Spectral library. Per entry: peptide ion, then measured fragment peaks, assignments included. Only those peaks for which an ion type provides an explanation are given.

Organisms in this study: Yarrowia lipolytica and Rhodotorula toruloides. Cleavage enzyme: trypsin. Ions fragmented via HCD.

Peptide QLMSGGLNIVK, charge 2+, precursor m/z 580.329
129.101 123 y1-H2O+
130.085 78 y1-NH3+
147.112 196 y1+
214.154 244 a2+
224.139 116 b2-H2O+
242.150 162 b2+
246.181 129 y2+
356.160 108 b3-NH3+
459.759 79 y9++
473.305 83 y4+
571.323 999 parent-H2O++
700.433 298 y7+
783.380 157 b8-H2O+
787.465 564 y8+
896.458 95 b9-H2O+
918.505 624 y9+
Match probability: 0.99